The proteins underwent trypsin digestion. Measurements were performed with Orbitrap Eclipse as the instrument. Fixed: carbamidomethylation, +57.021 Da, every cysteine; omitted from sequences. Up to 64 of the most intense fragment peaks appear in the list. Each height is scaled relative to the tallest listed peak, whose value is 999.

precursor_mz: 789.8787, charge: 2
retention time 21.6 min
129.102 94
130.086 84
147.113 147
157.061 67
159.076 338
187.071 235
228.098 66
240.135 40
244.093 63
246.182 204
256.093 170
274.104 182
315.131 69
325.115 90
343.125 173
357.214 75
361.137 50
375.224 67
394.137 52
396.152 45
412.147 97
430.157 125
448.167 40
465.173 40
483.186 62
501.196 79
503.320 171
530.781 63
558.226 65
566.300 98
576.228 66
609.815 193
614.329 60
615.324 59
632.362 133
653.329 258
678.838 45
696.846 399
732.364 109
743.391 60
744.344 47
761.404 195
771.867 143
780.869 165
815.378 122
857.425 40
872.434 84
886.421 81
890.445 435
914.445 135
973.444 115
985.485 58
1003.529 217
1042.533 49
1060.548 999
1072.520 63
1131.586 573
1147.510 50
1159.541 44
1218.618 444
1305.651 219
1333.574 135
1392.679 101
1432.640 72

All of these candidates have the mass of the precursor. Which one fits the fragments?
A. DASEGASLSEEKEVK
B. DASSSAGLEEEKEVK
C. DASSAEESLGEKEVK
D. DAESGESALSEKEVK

B, which is DASSSAGLEEEKEVK.

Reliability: very strong
Peak annotations: y1 at 147.113 | y2 at 246.182 | y3 at 375.224 | y4 at 503.320 | y5 at 632.362 | y6 at 761.404 | y7 at 890.445 | y8 at 1003.529 | y9 at 1060.548 | y9 2+ at 530.781 | y10 at 1131.586 | y10 2+ at 566.300 | y11 at 1218.618 | y11 2+ at 609.815 | y12 at 1305.651 | y12 2+ at 653.329 | y13 at 1392.679 | y13 2+ at 696.846 | y14 2+ at 732.364 | b2 at 187.071 | b3 at 274.104 | b4 at 361.137 | b5 at 448.167 | b7 at 576.228 | b13 at 1333.574 | b14 at 1432.640 | y1-H2O at 129.102 | y1-NH3 at 130.086 | y3-H2O at 357.214 | y6-H2O at 743.391 | y7-H2O at 872.434 | y9-H2O at 1042.533 | b3-H2O at 256.093 | b4-H2O at 343.125 | b5-H2O at 430.157 | b6-H2O at 501.196 | a2 at 159.076 | parent-H2O 2+ at 780.869